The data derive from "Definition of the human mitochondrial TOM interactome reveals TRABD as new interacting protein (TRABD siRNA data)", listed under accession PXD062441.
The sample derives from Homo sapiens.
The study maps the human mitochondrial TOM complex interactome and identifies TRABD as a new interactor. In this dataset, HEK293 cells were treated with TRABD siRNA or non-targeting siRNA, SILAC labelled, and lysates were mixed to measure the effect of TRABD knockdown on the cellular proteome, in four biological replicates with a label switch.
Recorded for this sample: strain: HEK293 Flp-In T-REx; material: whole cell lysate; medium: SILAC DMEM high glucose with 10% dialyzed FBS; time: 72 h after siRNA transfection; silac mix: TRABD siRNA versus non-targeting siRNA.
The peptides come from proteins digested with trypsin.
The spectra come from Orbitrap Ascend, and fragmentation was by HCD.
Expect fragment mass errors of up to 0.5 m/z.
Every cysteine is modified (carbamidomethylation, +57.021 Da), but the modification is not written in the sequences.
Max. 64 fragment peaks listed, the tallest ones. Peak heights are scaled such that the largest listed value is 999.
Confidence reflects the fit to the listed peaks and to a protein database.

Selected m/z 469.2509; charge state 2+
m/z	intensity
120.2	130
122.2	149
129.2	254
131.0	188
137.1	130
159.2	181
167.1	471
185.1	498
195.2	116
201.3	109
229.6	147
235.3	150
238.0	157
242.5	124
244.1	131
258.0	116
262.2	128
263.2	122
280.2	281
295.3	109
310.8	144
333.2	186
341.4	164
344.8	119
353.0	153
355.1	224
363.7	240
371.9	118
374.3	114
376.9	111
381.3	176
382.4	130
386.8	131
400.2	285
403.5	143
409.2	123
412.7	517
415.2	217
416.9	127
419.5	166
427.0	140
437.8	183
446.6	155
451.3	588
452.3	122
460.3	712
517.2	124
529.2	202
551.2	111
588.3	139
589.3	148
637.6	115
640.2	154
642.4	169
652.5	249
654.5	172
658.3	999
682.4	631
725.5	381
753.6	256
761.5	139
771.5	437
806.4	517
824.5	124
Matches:
- IR(+10)EESGAR(+10) (confident, 99%)
PTMs: a heavy SILAC label on R2 and a heavy SILAC label on R8
Formula: C24[13C]12H64N6[15N]8O14
Monoisotopic mass: 936.4892 Da
Mass error: -2.1 ppm
Explained intensity: 36%
Backbone bonds with an ion: 6 of 7
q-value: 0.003
Stretches of unproven order: S5-G6
Matched peaks: 167.1: y1-H2O, 185.1: y1, 262.2: b2-H2O, 280.2: b2, 381.3: a3, 400.2: y4, 409.2: b3, 412.7: y7²⁺, 460.3: precursor-H2O²⁺, 529.2: y5, 658.3: y6, 682.4: b6, 824.5: y7